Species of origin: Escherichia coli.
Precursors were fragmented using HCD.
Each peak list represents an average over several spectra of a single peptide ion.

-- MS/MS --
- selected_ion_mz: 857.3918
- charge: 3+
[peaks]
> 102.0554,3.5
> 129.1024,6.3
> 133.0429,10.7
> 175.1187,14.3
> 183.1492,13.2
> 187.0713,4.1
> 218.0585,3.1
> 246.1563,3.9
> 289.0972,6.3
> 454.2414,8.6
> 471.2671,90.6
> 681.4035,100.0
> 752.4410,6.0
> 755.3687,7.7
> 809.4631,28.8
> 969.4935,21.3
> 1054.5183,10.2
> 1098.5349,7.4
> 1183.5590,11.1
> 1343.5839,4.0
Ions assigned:
m/z 102.06: E immonium
m/z 133.04: C(cam) immonium
m/z 175.12: y1
m/z 187.07: b2
m/z 218.06: internal-C(cam)G
m/z 246.16: y2
m/z 289.10: internal-C(cam)GA
m/z 454.24: y4-NH3
m/z 471.27: y4
m/z 681.40: y6
m/z 752.44: y7
m/z 809.46: y8
m/z 969.49: y9
m/z 1054.52: b10
m/z 1098.53: y10
m/z 1183.56: b11
m/z 1343.58: b12
Peptide matches:
1. GEIPRGESLDEC(cam)EEC(cam)GAPIPQAR (99%)
Calculated mass: 2569.1537 Da | Bonds covered: 12 of 22 | Order not shown by the fragments: G1-E2, I3-D10, P18-I19, P20-Q21